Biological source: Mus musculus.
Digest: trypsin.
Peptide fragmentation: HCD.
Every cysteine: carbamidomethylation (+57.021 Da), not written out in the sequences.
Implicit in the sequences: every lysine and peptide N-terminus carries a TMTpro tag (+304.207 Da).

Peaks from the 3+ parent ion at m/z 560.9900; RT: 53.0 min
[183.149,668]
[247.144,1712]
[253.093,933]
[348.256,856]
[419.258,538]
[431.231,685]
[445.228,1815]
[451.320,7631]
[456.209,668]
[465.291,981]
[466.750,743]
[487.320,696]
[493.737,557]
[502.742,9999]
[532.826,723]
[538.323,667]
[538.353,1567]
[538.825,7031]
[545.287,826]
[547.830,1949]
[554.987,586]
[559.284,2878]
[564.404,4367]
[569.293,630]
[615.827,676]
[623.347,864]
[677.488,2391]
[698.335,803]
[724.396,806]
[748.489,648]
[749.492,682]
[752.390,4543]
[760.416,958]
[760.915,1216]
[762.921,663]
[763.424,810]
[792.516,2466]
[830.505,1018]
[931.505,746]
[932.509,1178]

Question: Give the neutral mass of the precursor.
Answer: Subtract 1.00728 from the m/z and multiply the result by 3: 1679.948 Da.

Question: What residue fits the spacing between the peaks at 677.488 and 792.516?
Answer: The separation is 115.028, consistent with aspartate (D) at residue mass 115.027.

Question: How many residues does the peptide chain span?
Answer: It has 9 residues.

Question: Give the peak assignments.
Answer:
451.320,y1 +K
564.404,y2 +L
677.488,y3 +L
792.516,y4 +D
465.291,y5^2+ +H
419.258,b1 +N
623.347,b3 +FG
752.390,b4 +E
445.228,b5^2+ +H
502.742,b6^2+ +D
559.284,b7^2+ +L
615.827,b8^2+ +L
493.737,b6-18^2+
724.396,a4
554.987,parent-18^3+
253.093,HD internal

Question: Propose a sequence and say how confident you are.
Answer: NFGEHDLLK
Probability: 99%

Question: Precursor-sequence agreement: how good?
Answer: Expected m/z 560.9903; deviation -0.6 ppm.

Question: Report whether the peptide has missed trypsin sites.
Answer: No, none.

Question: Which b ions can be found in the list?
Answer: b1, b3, b4, b5, b6, b7 and b8.

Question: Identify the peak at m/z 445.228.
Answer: The peak at m/z 445.228 is b5^2+: the first 5 residues (NFGEH), charge 2+.